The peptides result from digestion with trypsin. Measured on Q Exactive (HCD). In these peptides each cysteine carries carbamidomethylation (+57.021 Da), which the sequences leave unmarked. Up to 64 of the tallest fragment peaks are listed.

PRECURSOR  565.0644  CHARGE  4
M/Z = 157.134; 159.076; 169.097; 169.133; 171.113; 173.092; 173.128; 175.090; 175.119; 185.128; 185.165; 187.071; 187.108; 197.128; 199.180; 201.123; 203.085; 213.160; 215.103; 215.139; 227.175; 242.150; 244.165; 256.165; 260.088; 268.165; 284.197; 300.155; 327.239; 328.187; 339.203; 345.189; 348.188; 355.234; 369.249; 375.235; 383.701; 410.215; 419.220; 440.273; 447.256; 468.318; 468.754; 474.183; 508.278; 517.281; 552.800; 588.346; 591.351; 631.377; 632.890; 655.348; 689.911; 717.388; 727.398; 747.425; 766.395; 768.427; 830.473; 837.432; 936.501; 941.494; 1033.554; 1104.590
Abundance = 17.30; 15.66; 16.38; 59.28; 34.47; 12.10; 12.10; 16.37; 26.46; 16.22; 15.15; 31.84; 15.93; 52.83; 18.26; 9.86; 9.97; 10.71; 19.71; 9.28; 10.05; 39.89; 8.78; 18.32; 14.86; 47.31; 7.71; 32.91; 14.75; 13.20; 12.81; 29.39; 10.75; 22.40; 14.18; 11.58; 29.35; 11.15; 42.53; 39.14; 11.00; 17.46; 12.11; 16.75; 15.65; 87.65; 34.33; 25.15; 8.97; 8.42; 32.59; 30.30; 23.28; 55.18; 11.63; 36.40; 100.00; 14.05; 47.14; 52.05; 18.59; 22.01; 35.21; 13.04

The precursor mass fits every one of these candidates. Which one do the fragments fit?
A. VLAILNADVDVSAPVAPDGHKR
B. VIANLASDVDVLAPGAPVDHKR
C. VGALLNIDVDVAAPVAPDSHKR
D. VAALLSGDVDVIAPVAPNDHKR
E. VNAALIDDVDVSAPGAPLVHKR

D, which is VAALLSGDVDVIAPVAPNDHKR. The counts of b and y ions that match are 4 for A, 4 for B, 2 for C, 19 for D and 2 for E.

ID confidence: 0.99
Interpreted peaks: 157.134 internal-AL-CO, 169.097 internal-AP, 169.133 internal-PV-CO, 171.113 b2, 173.128 internal-LS-CO, 175.119 y1, 185.128 internal-AL, 185.165 internal-VI-CO, 187.108 internal-DV-CO, 197.128 internal-PV, 199.180 internal-LL-CO, 201.123 internal-LS, 213.160 internal-VI, 215.103 internal-DV, 227.175 internal-LL, 242.150 b3, 256.165 internal-AAL, 260.088 internal-SGD, 268.165 internal-APV, 284.197 internal-VIA, 327.239 a4, 328.187 internal-DVI, 339.203 internal-APVA, 345.189 y9+++, 355.234 b4, 369.249 internal-AALL, 383.701 y6++, 410.215 y7-H2O++, 419.220 y7++, 440.273 y3, 468.318 b5, 468.754 y8++, 508.278 y9-H2O++, 517.281 y9++, 552.800 y10++, 727.398 b8, 766.395 y6, 837.432 y7, 936.501 y8, 941.494 b10, 1033.554 y9, 1104.590 y10